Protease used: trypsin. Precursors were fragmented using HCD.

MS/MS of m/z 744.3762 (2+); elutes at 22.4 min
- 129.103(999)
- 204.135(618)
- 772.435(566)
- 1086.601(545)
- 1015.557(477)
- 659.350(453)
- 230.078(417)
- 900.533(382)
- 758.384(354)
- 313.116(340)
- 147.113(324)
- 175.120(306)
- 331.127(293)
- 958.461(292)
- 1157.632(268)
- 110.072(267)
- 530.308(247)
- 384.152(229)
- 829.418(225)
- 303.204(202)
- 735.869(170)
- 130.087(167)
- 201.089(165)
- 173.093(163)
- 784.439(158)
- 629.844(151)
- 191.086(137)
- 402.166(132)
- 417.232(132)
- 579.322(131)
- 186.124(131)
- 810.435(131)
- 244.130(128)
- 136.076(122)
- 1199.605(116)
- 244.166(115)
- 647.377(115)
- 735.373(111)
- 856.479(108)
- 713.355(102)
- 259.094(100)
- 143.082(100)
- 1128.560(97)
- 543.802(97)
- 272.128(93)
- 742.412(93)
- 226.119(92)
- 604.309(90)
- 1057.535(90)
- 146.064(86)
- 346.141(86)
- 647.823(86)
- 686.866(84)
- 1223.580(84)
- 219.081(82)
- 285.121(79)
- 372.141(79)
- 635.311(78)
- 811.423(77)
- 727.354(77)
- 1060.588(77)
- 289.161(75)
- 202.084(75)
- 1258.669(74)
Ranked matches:
#1 DNTAADKLEIQNR [99%]
Explained intensity: 51%; Bonds covered: 11 of 12
Interpreted peaks: 772.435 -> y6, 1086.601 -> y9, 1015.557 -> y8, 659.350 -> y5, 230.078 -> b2, 900.533 -> y7, 313.116 -> b3-H2O, 175.120 -> y1, 331.127 -> b3, 958.461 -> b9, 1157.632 -> y10, 530.308 -> y4, 384.152 -> b4-H2O, 735.869 -> parent-NH3 2+, 173.093 -> int(TA), 629.844 -> y11 2+, 402.166 -> b4, 579.322 -> y10 2+, 244.130 -> int(DK), 1199.605 -> b11, 735.373 -> parent-H2O 2+, 143.082 -> int(AA), 543.802 -> y9 2+, 686.866 -> y12 2+, 289.161 -> y2, 202.084 -> a2